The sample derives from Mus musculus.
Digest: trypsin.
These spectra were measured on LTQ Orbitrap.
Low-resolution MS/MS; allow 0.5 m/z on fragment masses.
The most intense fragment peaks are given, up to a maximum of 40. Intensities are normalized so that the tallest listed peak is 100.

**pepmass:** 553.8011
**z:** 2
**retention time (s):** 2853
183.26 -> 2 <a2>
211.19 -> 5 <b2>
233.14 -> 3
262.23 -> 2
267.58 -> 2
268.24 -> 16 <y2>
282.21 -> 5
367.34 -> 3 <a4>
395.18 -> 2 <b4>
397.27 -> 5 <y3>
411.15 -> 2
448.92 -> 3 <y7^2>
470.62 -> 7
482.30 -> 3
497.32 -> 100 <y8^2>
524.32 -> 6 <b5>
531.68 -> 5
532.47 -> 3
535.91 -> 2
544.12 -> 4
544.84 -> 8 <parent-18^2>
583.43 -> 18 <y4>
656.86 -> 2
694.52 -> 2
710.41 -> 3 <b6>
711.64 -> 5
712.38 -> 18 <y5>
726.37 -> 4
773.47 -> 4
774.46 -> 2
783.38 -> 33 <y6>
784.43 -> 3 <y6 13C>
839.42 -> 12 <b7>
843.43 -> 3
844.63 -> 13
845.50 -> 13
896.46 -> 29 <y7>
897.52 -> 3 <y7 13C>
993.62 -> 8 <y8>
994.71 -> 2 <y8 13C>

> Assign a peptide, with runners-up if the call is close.
IPLAEWESR(+6) (99%)

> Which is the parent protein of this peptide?
Cytochrome b-c1 complex subunit 1, mitochondrial (Uqcrc1, Q9CZ13), residues 424 to 432.

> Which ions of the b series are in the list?
b2, b4, b5, b6 and b7.

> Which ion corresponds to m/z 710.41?
The m/z 710.41 peak is b6, meaning the first 6 residues (IPLAEW), charge 1+.

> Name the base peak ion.
m/z 497.32 is identified as y8^2, representing the last 8 residues (PLAEWESR), charge 2+.